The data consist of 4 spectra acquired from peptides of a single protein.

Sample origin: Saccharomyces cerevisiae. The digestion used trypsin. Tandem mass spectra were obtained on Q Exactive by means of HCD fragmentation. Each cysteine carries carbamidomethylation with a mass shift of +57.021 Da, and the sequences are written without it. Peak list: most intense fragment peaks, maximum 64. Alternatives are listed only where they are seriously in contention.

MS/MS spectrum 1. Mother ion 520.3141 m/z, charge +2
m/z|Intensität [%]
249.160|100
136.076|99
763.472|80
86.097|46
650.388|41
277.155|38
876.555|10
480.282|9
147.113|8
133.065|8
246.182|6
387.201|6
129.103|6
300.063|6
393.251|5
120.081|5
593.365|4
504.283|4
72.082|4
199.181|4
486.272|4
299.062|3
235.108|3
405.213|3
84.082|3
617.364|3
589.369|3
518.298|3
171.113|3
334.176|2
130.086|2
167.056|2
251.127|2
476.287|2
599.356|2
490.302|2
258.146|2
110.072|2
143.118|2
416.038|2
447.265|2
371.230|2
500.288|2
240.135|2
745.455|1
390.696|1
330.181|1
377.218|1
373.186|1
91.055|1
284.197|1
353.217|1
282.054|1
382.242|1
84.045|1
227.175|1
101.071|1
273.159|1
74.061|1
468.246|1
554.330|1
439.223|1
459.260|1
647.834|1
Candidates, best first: {"YLLGLSFVK": "very strong"}
What each peak is: 147.113 [y(1)] | 246.182 [y(2)] | 393.251 [y(3)] | 480.282 [y(4)] | 593.365 [y(5)] | 650.388 [y(6)] | 763.472 [y(7)] | 382.242 [y(7) 2+] | 876.555 [y(8)] | 277.155 [b(2)] | 447.265 [b(4)] | 129.103 [y(1)-H2O] | 130.086 [y(1)-NH3] | 745.455 [y(7)-H2O] | 249.160 [a(2)] | 143.118 [internal-LG-CO] | 171.113 [internal-LG] | 199.181 [internal-LL-CO] | 227.175 [internal-LL] | 235.108 [internal-SF] | 240.135 [internal-GLS-H2O] | 258.146 [internal-GLS] | 284.197 [internal-LLG] | 334.176 [internal-SFV] | 371.230 [internal-LGLS] | 405.213 [internal-GLSF] | 72.082 [immonium V] | 84.082 [immonium K-NH3] | 86.097 [immonium L/I] | 120.081 [immonium F] | 136.076 [immonium Y]

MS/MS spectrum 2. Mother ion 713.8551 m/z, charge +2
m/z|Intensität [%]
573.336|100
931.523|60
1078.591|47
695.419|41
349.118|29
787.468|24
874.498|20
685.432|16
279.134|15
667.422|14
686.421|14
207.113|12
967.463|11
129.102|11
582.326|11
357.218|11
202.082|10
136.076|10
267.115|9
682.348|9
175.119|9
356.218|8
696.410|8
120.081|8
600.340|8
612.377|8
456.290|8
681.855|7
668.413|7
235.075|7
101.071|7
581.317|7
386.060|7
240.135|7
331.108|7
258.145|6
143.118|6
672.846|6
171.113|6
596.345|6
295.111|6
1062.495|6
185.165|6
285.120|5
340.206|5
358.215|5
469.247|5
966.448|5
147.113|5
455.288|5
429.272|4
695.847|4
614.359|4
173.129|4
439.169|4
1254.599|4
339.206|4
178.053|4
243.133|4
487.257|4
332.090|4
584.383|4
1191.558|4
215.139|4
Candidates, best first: {"NSM[+15.9949]FGSTIPSTLR": "very strong"}
What each peak is: 175.119 [y(1)] | 573.336 [y(5)] | 686.421 [y(6)] | 787.468 [y(7)] | 874.498 [y(8)] | 931.523 [y(9)] | 1078.591 [y(10)] | 202.082 [b(2)] | 349.118 [b(3)] | 668.413 [y(6)-H2O] | 285.120 [b(3)-CH4SO] | 331.108 [b(3)-H2O] | 332.090 [b(3)-NH3] | 681.855 [parent-CH4SO 2+] | 215.139 [internal-TI] | 235.075 [internal-SM[+15.9949]] | 267.115 [internal-M[+15.9949]F-CO] | 295.111 [internal-M[+15.9949]F] | 439.169 [internal-SM[+15.9949]FG] | 120.081 [immonium F]

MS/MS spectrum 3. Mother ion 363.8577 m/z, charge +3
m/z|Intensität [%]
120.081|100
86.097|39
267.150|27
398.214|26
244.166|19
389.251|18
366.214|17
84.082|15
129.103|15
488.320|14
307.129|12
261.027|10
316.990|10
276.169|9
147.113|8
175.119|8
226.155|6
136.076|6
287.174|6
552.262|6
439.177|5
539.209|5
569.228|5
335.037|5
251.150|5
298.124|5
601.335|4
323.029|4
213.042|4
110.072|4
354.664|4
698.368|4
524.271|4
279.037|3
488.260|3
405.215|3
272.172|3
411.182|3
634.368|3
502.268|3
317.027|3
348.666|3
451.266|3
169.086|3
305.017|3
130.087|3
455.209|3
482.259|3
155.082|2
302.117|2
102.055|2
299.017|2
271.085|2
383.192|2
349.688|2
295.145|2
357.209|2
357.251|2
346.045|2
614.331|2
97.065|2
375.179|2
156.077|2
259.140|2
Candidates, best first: {"FFPGM[+15.9949]HLPK": "very strong"}
What each peak is: 147.113 [y(1)] | 244.166 [y(2)] | 357.251 [y(3)] | 698.368 [y(6)] | 349.688 [y(6) 2+] | 398.214 [y(7) 2+] | 295.145 [b(2)] | 129.103 [y(1)-H2O] | 130.087 [y(1)-NH3] | 226.155 [y(2)-H2O] | 634.368 [y(6)-CH4SO] | 366.214 [y(7)-CH4SO 2+] | 267.150 [a(2)] | 155.082 [internal-PG] | 251.150 [internal-HL] | 302.117 [internal-PGM[+15.9949]] | 439.177 [internal-PGM[+15.9949]H] | 455.209 [internal-GM[+15.9949]HL] | 552.262 [internal-PGM[+15.9949]HL] | 84.082 [immonium K-NH3] | 86.097 [immonium L/I] | 110.072 [immonium H] | 120.081 [immonium F]

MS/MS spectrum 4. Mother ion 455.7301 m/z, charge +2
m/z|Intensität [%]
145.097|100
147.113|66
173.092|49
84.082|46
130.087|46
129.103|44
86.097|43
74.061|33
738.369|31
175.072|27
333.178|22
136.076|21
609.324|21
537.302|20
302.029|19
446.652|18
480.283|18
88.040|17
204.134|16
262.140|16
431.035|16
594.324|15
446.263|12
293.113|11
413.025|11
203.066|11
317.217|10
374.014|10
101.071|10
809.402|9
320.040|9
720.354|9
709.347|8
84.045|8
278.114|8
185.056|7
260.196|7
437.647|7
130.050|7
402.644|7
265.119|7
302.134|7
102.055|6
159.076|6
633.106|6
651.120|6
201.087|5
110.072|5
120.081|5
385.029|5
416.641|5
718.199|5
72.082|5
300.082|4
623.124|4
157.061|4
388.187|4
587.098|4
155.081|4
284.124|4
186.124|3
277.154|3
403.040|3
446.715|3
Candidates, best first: {"TAEYIADK": "very strong"}
What each peak is: 147.113 [y(1)] | 262.140 [y(2)] | 333.178 [y(3)] | 446.263 [y(4)] | 609.324 [y(5)] | 738.369 [y(6)] | 809.402 [y(7)] | 173.092 [b(2)] | 302.134 [b(3)] | 129.103 [y(1)-H2O] | 130.087 [y(1)-NH3] | 720.354 [y(6)-H2O] | 155.081 [b(2)-H2O] | 284.124 [b(3)-H2O] | 74.061 [a(1)] | 145.097 [a(2)] | 201.087 [internal-AE] | 265.119 [internal-EY-CO] | 277.154 [internal-YI] | 293.113 [internal-EY] | 84.045 [immonium E-H2O] | 84.082 [immonium K-NH3] | 86.097 [immonium L/I] | 88.040 [immonium D] | 102.055 [immonium E] | 136.076 [immonium Y]

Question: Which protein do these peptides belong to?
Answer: Anaphase-promoting complex subunit CDC16 (CDC16, P09798).

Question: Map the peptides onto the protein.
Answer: NSMFGSTIPSTLR (147-159), TAEYIADK (248-255), YLLGLSFVK (300-308), FFPGMHLPK (594-602).

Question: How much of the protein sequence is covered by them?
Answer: That is 39 of 840 residues, so 5%.